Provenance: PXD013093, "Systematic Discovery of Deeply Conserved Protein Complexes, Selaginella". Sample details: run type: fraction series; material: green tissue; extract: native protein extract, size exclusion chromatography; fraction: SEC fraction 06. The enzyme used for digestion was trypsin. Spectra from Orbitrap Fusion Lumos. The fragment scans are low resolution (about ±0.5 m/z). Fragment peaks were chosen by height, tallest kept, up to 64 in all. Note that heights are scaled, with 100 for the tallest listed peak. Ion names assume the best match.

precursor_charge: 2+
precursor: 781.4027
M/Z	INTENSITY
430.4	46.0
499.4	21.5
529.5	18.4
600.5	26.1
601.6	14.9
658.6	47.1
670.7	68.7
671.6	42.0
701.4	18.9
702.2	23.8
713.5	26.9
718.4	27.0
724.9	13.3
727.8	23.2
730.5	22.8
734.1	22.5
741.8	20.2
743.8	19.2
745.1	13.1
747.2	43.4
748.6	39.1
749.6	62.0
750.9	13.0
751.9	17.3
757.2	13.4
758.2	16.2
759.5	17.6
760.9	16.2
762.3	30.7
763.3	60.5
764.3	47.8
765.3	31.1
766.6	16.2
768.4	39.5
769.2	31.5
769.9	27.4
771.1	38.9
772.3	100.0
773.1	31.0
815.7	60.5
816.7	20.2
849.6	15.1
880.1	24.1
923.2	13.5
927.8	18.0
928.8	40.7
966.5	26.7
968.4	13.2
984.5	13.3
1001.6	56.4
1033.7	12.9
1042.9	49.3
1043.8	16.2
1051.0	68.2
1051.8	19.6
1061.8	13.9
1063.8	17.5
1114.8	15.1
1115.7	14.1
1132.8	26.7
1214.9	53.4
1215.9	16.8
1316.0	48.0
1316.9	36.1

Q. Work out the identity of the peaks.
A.
430.4	y4
529.5	y5
600.5	y6
701.4	y7
815.7	y8
928.8	y9
1042.9	y10
1214.9	y12
1316.0	y13
658.6	y13^2+
1033.7	b10
1132.8	b11
730.5	b7-17
1114.8	b11-18
772.3	prec-18^2+
816.7	y8 M+1
1043.8	y10 M+1
1215.9	y12 M+1

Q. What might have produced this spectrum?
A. M[+15.9949]VTGDNINTAVAIAR 0.99

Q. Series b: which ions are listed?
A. b10 and b11.

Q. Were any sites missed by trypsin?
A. Zero missed sites.